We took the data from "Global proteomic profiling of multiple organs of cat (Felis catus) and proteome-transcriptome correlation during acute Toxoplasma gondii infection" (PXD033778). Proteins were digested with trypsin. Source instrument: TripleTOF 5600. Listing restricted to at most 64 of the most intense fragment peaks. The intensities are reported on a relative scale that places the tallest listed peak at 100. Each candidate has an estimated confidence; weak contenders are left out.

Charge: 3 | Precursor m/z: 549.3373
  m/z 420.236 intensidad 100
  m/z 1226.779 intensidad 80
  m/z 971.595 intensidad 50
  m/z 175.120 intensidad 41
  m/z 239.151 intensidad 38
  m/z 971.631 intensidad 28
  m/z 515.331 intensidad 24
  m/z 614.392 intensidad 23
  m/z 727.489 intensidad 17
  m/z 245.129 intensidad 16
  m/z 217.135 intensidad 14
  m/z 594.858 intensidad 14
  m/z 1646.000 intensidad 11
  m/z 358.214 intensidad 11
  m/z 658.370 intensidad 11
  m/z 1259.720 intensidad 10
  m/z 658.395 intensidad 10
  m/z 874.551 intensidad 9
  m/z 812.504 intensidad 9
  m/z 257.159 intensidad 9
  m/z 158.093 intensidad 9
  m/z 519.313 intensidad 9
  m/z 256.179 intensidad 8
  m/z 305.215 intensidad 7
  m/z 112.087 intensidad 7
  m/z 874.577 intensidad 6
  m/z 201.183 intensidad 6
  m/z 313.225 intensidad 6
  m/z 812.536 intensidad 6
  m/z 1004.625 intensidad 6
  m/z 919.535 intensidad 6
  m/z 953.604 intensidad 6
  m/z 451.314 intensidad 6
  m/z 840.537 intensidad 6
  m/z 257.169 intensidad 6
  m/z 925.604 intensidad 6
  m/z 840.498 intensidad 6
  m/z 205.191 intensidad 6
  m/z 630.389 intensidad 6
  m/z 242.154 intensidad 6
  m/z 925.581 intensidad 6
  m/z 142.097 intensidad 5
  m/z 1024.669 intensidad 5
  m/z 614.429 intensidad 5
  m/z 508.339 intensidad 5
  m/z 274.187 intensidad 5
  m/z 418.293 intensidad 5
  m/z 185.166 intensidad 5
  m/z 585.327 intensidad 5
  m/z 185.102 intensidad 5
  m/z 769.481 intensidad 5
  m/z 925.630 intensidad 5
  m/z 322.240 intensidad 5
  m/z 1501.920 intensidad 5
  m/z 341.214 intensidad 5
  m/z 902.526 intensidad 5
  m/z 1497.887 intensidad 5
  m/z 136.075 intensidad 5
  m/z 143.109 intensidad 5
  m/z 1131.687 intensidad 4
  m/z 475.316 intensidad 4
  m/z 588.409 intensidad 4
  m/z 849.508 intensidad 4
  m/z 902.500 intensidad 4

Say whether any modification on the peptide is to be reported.
Yes. To report: an iTRAQ 8-plex tag on the N-terminus.

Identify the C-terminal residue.
That is arginine (R).

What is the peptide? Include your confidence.
(itraq8)-DVRPFIVGAIVR
Assignment confidence: almost certain

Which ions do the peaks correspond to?
175.12 (y(1)+), 274.19 (y(2)+), 515.33 (y(5)+), 614.39 (y(6)+), 727.49 (y(7)+), 874.55 (y(8)+), 971.60 (y(9)+), 1226.78 (y(11)+), 420.24 (b(1)+), 519.31 (b(2)+), 919.54 (b(5)+), 1131.69 (b(7)+), 594.86 (b(8)++), 1259.72 (b(9)+), 158.09 (y(1)-NH3+), 256.18 (y(2)-H2O+), 257.16 (y(2)-NH3+), 658.40 (b(3)-NH3+), 902.50 (b(5)-NH3+), 217.14 (internal-PF-CO), 245.13 (internal-PF), 358.21 (internal-PFI), 112.09 (imm R-NH3), 305.22 (tag ion)

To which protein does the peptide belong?
B3/B4 tRNA-binding domain-containing protein (LRRC47, A0ABI8AMI9), residues 333 to 344.

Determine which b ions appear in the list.
b1, b2, b5, b7, b8 and b9.